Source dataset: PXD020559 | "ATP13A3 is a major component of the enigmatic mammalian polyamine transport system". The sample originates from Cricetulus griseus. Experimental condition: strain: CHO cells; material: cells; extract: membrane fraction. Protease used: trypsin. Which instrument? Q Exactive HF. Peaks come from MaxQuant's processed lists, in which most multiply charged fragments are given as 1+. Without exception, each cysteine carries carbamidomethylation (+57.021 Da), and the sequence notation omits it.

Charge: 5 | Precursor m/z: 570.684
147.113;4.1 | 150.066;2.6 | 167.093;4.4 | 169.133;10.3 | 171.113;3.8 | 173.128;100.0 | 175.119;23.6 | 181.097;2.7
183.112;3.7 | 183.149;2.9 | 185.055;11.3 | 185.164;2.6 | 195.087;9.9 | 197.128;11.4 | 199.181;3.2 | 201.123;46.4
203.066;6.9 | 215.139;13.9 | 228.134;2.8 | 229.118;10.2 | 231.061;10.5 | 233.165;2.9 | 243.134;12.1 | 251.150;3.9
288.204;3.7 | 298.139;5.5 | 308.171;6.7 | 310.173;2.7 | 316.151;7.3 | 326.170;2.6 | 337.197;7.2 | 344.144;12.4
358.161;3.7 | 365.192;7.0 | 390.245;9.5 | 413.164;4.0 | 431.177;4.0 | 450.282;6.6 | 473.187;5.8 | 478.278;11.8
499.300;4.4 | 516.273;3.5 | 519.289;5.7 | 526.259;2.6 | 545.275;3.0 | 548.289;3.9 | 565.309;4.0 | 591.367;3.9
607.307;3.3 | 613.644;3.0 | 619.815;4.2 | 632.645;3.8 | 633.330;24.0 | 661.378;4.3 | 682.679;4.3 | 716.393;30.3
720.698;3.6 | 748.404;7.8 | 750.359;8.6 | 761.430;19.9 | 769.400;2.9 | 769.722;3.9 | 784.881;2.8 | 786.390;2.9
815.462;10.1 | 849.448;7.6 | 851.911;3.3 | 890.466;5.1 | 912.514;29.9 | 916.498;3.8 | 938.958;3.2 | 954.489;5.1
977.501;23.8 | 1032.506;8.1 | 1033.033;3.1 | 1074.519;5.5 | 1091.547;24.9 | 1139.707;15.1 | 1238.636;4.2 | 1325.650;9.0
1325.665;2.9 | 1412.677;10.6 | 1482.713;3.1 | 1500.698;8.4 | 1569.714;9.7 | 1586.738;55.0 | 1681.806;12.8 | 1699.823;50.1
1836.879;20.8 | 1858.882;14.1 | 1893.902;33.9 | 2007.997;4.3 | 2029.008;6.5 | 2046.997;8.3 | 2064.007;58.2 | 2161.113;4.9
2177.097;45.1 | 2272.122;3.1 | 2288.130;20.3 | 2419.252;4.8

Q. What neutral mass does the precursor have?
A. 2848.384 Da = 5 × (m/z − 1.00728).

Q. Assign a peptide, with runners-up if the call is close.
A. SLDDLEIGLGHLSSSSFNSEKNESKR
Assignment confidence: high, 99%

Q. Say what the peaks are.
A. 167.09 is GH-CO internal; 171.11 is IG internal; 173.13 is a2; 175.12 is y1; 183.11 is b2-H2O; 195.09 is GH internal; 201.12 is b2; 203.07 is DD-CO internal; 215.14 is LE-CO internal; 228.13 is GLG internal; 229.12 is LD internal; 231.06 is DD internal; 243.13 is LE internal; 251.15 is HL internal; 298.14 is b3-H2O; 308.17 is LGH internal; 316.15 is b3; 344.14 is LDD internal; 358.16 is DLE internal; 365.19 is GLGH internal; 390.25 is y3; 413.16 is b4-H2O; 431.18 is b4; 473.19 is DDLE internal; 519.29 is y4; 619.82 is y10^2; 633.33 is y5; 750.36 is y13^2; 761.43 is y6; 786.39 is b7; 890.47 is y7; 977.50 is y8; 1032.51 is y19^2; 1074.52 is y9-NH3; 1091.55 is y9; 1325.65 is y11; 1412.68 is y12; 1569.71 is y14-NH3; 1586.74 is y14; 1681.81 is y15-H2O; 1699.82 is y15; 1836.88 is y16; 1893.90 is y17; 2047.00 is y19-NH3; 2064.01 is y19; 2177.10 is y20; 2288.13 is y21-H2O

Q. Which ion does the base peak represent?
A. At m/z 173.128 the ion is a2, which denotes the first 2 residues (SL), charge 1+, minus CO.

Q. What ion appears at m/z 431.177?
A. Peak m/z 431.177 -> b4: the first 4 residues (SLDD), charge 1+.

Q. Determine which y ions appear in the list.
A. y1, y3, y4, y5, y6, y7, y8, y9, y10, y11, y12, y13, y14, y15, y16, y17, y19 and y20.